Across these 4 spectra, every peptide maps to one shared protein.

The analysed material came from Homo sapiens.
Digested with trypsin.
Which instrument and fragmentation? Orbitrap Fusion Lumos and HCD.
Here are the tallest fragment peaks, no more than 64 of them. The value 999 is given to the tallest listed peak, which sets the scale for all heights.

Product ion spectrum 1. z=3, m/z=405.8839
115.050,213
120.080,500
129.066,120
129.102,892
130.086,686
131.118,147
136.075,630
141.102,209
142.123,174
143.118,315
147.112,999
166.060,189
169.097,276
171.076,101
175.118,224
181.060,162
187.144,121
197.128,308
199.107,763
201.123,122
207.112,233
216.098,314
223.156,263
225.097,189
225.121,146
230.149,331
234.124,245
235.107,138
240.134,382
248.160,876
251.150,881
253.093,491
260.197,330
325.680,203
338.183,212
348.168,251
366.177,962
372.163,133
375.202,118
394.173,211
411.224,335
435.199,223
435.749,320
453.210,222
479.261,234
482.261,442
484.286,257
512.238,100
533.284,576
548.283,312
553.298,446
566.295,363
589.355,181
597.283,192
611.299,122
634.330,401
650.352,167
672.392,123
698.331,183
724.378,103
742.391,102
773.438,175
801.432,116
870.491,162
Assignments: y1 +K = 147.112 | y2 +T = 248.160 | y3 +Y = 411.224 | y4 +A = 482.261 | y5 +A = 553.298 | y6 +P = 650.352 | y6++ = 325.680 | b2 +LH = 251.150 | b3 +D = 366.177 | b4 +L = 479.261 | b4++ = 240.134 | b5 +S = 566.295 | y1-H2O = 129.102 | y1-NH3 = 130.086 | y2-H2O = 230.149 | b3-H2O = 348.168 | b5-H2O = 548.283 | a2 = 223.156 | a3 = 338.183 | int PA-CO = 141.102 | int PA = 169.097 | int LS = 201.123 | int AY-CO = 207.112 | int HD-CO = 225.097 | int AY = 235.107 | int HD = 253.093 | int HDLS = 453.210 | Imm-Y = 136.075
Proposed sequence: LHDLSPAAYTK (prob. 99%)

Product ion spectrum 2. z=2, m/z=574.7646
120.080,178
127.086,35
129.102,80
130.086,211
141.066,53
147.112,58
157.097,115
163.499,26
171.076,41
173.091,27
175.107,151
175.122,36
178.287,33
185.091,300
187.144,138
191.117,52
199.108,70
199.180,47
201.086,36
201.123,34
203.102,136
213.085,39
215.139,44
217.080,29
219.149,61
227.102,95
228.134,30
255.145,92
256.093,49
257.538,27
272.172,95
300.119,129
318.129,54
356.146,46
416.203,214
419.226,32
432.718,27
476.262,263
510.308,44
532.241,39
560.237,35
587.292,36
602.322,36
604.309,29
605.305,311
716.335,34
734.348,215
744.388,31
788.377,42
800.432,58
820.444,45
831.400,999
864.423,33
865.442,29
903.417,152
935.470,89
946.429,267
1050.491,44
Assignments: y1 +R = 175.122 | y2 +P = 272.172 | y4 +GF = 476.262 | y5 +E = 605.305 | y6 +E = 734.348 | y7 +P = 831.400 | y7++ = 416.203 | y8 +D = 946.429 | b2 +TT = 203.102 | b3 +D = 318.129 | y2-NH3 = 255.145 | y5-H2O = 587.292 | y6-H2O = 716.335 | b2-H2O = 185.091 | b3-H2O = 300.119 | a2 = 175.107 | int PE-CO = 199.108 | int DP = 213.085 | int TD = 217.080 | int PE = 227.102 | int PEE = 356.146 | int PEEGF = 560.237 | Imm-F = 120.080
Proposed sequence: TTDPEEGFPR (prob. 99%)

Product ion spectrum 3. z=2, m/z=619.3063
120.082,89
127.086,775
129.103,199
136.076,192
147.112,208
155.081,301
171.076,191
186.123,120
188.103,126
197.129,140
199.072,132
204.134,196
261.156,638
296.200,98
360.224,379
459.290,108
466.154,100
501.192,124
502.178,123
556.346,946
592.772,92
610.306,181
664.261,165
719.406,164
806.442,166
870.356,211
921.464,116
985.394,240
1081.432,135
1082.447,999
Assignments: y1 +K = 147.112 | y2 +G = 204.134 | y3 +G = 261.156 | y4 +V = 360.224 | y5 +V = 459.290 | y6 +P = 556.346 | y7 +Y = 719.406 | y8 +S = 806.442 | y9 +D = 921.464 | y1-H2O = 129.103 | y2-H2O = 186.123 | b2-NH3 = 199.072 | b5-H2O = 501.192 | b5-NH3 = 502.178 | b6-H2O = 664.261 | a2 = 188.103 | precursor-H2O++ = 610.306 | int PV = 197.129 | Imm-Y = 136.076
Proposed sequence: QSTDSYPVVGGK (prob. 99%)

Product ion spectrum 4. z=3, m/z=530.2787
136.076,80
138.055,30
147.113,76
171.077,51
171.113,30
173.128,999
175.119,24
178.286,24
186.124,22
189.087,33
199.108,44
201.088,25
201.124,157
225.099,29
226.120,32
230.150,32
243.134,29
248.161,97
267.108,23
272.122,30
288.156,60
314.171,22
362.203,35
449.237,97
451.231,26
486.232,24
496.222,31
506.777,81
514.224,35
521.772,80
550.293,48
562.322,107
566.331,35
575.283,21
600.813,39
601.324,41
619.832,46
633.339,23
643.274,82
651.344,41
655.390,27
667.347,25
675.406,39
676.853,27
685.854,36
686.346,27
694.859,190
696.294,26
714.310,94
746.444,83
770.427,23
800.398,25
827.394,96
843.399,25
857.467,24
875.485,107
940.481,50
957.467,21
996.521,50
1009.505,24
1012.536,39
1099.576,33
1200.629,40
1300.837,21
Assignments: y1 +K = 147.113 | y2 +T = 248.161 | y3 +N = 362.203 | y4 +S = 449.237 | y5 +L = 562.322 | y6 +I = 675.406 | y7 +A = 746.444 | y8 +E = 875.485 | y9 +H = 1012.536 | y9++ = 506.777 | y10 +S = 1099.576 | y10++ = 550.293 | y11 +T = 1200.629 | y11++ = 600.813 | y12++ +T = 651.344 | y13++ +S = 694.859 | b2 +TV = 201.124 | b3 +S = 288.156 | y2-H2O = 230.150 | y8-H2O = 857.467 | y13-H2O++ = 685.854 | y13-NH3++ = 686.346 | b10-H2O = 1009.505 | a2 = 173.128 | int ST-H2O = 171.077 | int ST = 189.087 | int EA = 201.088 | int SH = 225.099 | int HE = 267.108 | int EAI = 314.171 | int HEAI = 451.231
Proposed sequence: TVSTTSHEAILSNTK (prob. 99%)

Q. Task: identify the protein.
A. Nuclear factor of activated T-cells, cytoplasmic 1 (NFATC1, O95644).

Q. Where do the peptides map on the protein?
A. TTDPEEGFPR (214-223), TVSTTSHEAILSNTK (501-515), QSTDSYPVVGGK (601-612), LHDLSPAAYTK (768-778).

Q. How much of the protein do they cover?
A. 48 of the 943 residues, or 5%.